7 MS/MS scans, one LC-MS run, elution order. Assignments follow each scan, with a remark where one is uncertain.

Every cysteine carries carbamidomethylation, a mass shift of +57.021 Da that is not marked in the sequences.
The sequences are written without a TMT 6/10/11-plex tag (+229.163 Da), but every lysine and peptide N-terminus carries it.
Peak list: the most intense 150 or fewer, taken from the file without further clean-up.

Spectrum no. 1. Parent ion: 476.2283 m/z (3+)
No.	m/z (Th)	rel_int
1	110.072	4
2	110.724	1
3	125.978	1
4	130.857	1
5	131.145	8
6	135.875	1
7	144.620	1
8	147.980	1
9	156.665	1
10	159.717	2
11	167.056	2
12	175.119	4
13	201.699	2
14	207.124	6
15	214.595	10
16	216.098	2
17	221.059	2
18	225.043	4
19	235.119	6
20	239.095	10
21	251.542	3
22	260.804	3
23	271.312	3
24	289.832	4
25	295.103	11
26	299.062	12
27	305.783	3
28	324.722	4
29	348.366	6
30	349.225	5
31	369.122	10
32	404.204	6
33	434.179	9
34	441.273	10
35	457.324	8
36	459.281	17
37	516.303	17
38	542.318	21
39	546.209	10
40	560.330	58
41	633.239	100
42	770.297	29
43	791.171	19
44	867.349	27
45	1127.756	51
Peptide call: QTTPHSQY[Phospho]R
Probability correct: 0.99
Peaks accounted for: y1 (175.119) | y3 (546.209) | y4 (633.239) | y5 (770.297) | y6 (867.349) | y6^2+ (434.179) | b2 (459.281) | b3 (560.330) | b2-18 (441.273) | b3-18 (542.318) | int(PH-28) (207.124) | int(SQ) (216.098) | int(PH) (235.119) | imm H (110.072) | reporter ion (131.145)

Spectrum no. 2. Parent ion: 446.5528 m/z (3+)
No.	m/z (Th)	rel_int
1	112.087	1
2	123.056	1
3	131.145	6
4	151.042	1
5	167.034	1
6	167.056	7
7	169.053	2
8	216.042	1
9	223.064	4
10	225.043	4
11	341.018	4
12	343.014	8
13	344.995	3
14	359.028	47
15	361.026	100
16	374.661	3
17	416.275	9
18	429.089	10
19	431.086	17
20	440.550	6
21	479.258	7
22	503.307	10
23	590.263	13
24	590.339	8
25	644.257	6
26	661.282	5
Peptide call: SVSSSSY[Phospho]RR
Probability correct: 0.95
Peaks accounted for: y4 (661.282) | y5^2+ (374.661) | b2 (416.275) | b3 (503.307) | b4 (590.339) | y4-17 (644.257) | precursor-18^3+ (440.550) | imm R-17 (112.087) | imm Y(ph) (216.042) | reporter ion (131.145)

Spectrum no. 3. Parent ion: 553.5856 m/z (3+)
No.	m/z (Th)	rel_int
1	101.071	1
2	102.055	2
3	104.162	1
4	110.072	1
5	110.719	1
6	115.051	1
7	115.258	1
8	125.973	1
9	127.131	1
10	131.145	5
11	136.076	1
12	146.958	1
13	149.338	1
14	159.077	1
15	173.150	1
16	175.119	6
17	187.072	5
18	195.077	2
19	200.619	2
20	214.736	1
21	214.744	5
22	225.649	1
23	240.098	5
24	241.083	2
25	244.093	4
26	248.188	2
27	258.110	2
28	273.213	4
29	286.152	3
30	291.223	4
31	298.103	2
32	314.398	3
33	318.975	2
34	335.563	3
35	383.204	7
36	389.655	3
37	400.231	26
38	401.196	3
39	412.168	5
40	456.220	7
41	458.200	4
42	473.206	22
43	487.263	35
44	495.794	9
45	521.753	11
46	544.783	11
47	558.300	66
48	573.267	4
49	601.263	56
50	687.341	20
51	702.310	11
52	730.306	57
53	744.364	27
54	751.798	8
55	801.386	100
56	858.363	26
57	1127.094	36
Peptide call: Y[Phospho]QEQGGEASPQR
Probability correct: 0.99
Peaks accounted for: y1 (175.119) | y3 (400.231) | y3^2+ (200.619) | y4 (487.263) | y5 (558.300) | y6 (687.341) | y7 (744.364) | y8 (801.386) | y8^2+ (401.196) | b1 (473.206) | b2 (601.263) | b3 (730.306) | b4 (858.363) | y2-17 (286.152) | y3-17 (383.204) | y9-18^2+ (456.220) | a2 (573.267) | a3 (702.310) | int(GG) (115.051) | int(AS) (159.077) | int(GE) (187.072) | int(QE-18) (240.098) | int(GGE) (244.093) | int(QE) (258.110) | imm Q (101.071) | imm E (102.055) | imm Y (136.076) | reporter ion (127.131) | reporter ion (131.145)

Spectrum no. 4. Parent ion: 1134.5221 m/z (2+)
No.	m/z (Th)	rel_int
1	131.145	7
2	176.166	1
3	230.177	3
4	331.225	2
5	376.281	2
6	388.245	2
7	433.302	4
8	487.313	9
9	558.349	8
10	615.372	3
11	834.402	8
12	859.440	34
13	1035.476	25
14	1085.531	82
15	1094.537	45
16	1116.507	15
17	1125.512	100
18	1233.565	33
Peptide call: TGVAGEDMQDNSGTY[Phospho]GK
Probability correct: 0.98
Peaks accounted for: y1 (376.281) | y2 (433.302) | y5 (834.402) | y7 (1035.476) | b1 (331.225) | b2 (388.245) | b3 (487.313) | b4 (558.349) | b5 (615.372) | b7 (859.440) | b10 (1233.565) | precursor-98^2+ (1085.531) | precursor-18^2+ (1125.512) | reporter ion (131.145)

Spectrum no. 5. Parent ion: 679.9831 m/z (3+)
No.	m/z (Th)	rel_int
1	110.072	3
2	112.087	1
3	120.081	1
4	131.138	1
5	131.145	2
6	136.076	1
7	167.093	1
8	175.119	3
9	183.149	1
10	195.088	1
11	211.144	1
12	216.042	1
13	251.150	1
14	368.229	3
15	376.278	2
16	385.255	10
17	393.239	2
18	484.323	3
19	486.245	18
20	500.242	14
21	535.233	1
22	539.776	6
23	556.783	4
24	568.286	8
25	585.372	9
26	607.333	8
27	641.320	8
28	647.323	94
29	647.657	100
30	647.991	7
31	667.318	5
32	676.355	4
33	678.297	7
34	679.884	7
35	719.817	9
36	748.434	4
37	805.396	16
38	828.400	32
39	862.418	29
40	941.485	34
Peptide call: YVDS[Phospho]EGHLY[Phospho]TVPIR
Probability correct: 0.99
Peaks accounted for: y1 (175.119) | y3 (385.255) | y4 (484.323) | y5 (585.372) | y6 (828.400) | y7 (941.485) | y8^2+ (539.776) | y9^2+ (568.286) | b3 (607.333) | y3-17 (368.229) | y11-98^2+ (667.318) | b4-98 (676.355) | b5-98 (805.396) | b6-98 (862.418) | b7-98^2+ (500.242) | b8-98^2+ (556.783) | b9-98^2+ (678.297) | precursor-98^3+ (647.323) | int(GH-28) (167.093) | int(PI-28) (183.149) | int(GH) (195.088) | int(PI) (211.144) | int(HL) (251.150) | imm H (110.072) | imm R-17 (112.087) | imm Y (136.076) | imm Y(ph) (216.042) | reporter ion (131.138) | reporter ion (131.145) | precursor-98^3+ 13C (647.657) | precursor-98^3+ 13C2 (647.991)

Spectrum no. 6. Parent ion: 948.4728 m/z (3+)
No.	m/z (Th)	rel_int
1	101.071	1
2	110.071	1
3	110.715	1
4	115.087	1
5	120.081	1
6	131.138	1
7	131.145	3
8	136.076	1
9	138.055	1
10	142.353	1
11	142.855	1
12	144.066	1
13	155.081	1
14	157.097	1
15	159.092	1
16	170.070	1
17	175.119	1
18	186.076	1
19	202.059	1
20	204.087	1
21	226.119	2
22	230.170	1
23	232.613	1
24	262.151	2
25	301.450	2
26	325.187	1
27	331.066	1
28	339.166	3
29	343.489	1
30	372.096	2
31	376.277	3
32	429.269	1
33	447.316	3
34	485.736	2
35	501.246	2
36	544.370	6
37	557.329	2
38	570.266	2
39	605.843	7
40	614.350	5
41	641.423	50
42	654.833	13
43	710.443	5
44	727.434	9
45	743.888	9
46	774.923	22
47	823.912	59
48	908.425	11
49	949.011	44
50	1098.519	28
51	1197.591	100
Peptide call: AQQGLY[Phospho]QVPGPSPQFQS[Phospho]PPAK
Probability correct: 0.99
Peaks accounted for: y1 (376.277) | y2 (447.316) | y3 (544.370) | y4 (641.423) | y9^2+ (654.833) | y13^2+ (823.912) | b2 (429.269) | b3 (557.329) | b4 (614.350) | b5 (727.434) | b7 (1098.519) | b8 (1197.591) | y5-98 (710.443) | y9-98^2+ (605.843) | y13-98^2+ (774.923) | int(PG) (155.081) | int(PQ) (226.119) | int(QVP) (325.187) | int(PGPS) (339.166) | int(Y[Phospho]Q) (372.096) | int(PQFQ) (501.246) | imm Q (101.071) | imm F (120.081) | imm Y (136.076) | whole tag (230.170) | reporter ion (131.138) | reporter ion (131.145)

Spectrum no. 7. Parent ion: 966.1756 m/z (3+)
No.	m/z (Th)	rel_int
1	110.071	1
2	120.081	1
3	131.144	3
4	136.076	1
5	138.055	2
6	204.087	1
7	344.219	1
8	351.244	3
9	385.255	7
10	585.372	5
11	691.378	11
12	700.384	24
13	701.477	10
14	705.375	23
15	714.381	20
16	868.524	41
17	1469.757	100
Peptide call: NKPY[Phospho]ISWPSSGGSEPSVTVPLR
Probability correct: 0.80
Lower-ranked matches: NKPYIS[Phospho]WPSSGGSEPSVTVPLR - 0.05
Same sequence; the site is what is uncertain.
Peaks accounted for, assuming the first: y3 (385.255) | y5 (585.372) | y8 (868.524) | y15 (1469.757) | b1 (344.219) | b2 (701.477) | b2^2+ (351.244) | b7^2+ (714.381) | b7-18^2+ (705.375) | imm Y (136.076) | reporter ion (131.144)

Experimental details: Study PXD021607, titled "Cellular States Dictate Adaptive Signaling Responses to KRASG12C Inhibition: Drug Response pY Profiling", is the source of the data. Source species: Homo sapiens. The study asks how KRAS G12C mutant lung cancer cell lines adapt their signaling after short-term treatment with the covalent KRAS G12C inhibitor ARS-1620. Phosphotyrosine peptides from untreated and treated cell lines were enriched, TMT-multiplexed and profiled to compare signaling between epithelial and mesenchymal subtypes. Sample conditions: material: KRAS G12C lung cancer cell lines; genotype: KRAS G12C; extract: phosphotyrosine peptide enrichment (anti-pY-1000 and IMAC). Digestion protease: trypsin. The spectra were recorded on Q Exactive.